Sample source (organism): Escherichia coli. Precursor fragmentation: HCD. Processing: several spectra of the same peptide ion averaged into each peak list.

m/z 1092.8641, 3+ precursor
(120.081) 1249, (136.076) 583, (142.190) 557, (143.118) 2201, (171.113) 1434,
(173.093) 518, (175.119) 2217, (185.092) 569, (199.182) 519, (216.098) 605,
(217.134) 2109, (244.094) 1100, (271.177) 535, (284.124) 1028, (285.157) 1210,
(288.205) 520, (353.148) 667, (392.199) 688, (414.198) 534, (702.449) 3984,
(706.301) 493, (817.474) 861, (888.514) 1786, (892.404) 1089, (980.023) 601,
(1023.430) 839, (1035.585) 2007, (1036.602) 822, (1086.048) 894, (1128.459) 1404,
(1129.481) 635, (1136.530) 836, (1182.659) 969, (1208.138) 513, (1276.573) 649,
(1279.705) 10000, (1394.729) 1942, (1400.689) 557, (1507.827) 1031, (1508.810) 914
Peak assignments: 1279.705 [y11] | 702.449 [y6] | 175.119 [y1] | 143.118 [a2] | 1035.585 [y9] | 1394.729 [y12] | 888.514 [y8] | 171.113 [b2] | 1128.459 [b10] | 120.081 [imm. F] | 285.157 [b3] | 244.094 [int NE] | 1507.827 [y13] | 284.124 [int PDA] | 1182.659 [y10] | 1508.810 [y13 isotope] | 817.474 [y7] | 1036.602 [y9 isotope] | 392.199 [int PFF] | 1129.481 [b10 isotope] | 216.098 [int NE-CO] | 271.177 [y2-NH3] | 414.198 [b4] | 288.205 [y2] | 173.093 [int TA]
Rank 1: GINESDMVLM[Oxidation]PDASTAVIDPFFADSTLIIR, carrying a sodium ion in place of a proton (+21.982 Da) at an undetermined site [50%]; alternatively GINESDM[Oxidation]VLMPDASTAVIDPFFADSTLIIR with a sodium ion in place of a proton (+21.982 Da); the site is not settled [40%]
The site of the modification is ambiguous.
Protein match: Glutamine synthetase (glnA, P0A9C5) | Protein positions: 60-89